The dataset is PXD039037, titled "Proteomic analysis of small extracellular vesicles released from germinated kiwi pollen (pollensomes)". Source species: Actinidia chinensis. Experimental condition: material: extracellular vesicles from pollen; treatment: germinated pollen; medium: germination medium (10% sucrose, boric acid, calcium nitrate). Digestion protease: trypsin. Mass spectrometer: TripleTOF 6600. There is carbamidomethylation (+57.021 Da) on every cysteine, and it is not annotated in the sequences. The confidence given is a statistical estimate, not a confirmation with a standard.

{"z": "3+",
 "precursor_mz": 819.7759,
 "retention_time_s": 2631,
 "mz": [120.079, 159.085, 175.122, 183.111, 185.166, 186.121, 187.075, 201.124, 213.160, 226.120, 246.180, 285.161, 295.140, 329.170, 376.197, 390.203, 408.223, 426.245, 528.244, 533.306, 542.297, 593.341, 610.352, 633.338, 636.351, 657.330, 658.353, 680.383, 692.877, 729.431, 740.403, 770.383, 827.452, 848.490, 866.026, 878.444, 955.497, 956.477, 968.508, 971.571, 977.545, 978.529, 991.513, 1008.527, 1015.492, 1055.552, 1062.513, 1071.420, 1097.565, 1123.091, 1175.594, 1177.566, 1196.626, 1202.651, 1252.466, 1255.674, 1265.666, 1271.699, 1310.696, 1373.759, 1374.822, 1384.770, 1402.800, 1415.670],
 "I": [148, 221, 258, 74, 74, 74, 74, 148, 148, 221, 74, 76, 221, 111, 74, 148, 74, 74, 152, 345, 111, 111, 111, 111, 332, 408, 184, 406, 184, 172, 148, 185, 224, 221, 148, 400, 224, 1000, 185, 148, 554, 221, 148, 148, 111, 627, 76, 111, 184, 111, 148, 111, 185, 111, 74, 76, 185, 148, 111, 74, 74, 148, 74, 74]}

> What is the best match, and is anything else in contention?
VIVNTHAIEPQSLVEFFGTLSR (confident)

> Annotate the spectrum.
175.12 y1; 533.31 y5; 680.38 y6; 827.45 y7; 956.48 y8; 1055.55 y9; 1255.67 y11; 1123.09 y20^2+; 213.16 b2; 848.49 b8; 977.55 b9; 1202.65 b11; 991.51 b18^2+; 1271.70 b12-H2O; 636.35 b12-H2O^2+; 1384.77 b13-H2O; 692.88 b13-H2O^2+; 185.17 a2; 201.12 int. SL; 226.12 int. PQ; 120.08 Imm-F

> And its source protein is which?
Clathrin heavy chain (CEY00_Acc01562, A0A2R6RWQ9), residues 660 to 681; number of other genes with the same peptide: 2.

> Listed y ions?
y1, y5, y6, y7, y8, y9, y11 and y20.

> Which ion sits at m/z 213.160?
The peak at m/z 213.160 is b2: the first 2 residues (VI), charge 1+.